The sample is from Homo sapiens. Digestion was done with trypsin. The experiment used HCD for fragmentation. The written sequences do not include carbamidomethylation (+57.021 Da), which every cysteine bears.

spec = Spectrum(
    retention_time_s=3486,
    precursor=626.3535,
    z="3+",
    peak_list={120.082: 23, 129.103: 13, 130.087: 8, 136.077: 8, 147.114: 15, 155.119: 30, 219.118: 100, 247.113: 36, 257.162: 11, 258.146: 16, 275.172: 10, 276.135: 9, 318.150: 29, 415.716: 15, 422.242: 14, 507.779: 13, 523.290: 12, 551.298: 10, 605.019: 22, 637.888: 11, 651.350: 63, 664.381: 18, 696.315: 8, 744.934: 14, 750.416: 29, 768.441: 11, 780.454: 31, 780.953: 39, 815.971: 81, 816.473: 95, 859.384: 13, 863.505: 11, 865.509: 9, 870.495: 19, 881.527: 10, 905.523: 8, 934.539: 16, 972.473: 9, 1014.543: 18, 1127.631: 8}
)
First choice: M(ox)VAAVDRAIALVGATFQK
ID confidence: 0.99
Mods: oxidation on M1 | Elemental formula: C83H141N23O24S | Theoretical neutral mass: 1876.0241 Da | Error: +7.8 ppm | Matched intensity: 84% | Protein: Myosin light chain kinase 3 (MYLK3, Q32MK0) | Order not shown by the fragments: V5-D6, R7-A8, G13-A14
Peak assignments: 120.08 imm. F; 129.10 y1-H2O; 130.09 y1-NH3; 147.11 y1; 219.12 a2; 247.11 b2; 257.16 y2-H2O; 258.15 y2-NH3; 275.17 y2; 276.14 int FQ; 318.15 b3; 415.72 b8 2+; 422.24 y3; 507.78 b10 2+; 523.29 y4; 605.02 parent-CH4SO 3+; 637.89 y12 2+; 651.35 y6; 744.93 y14 2+; 750.42 y7; 780.45 y15 2+; 780.95 y15 2+ 13C; 815.97 y16 2+; 816.47 y16 2+ 13C; 863.51 y8; 865.51 y17 2+; 934.54 y9; 1014.54 b10; 1127.63 b11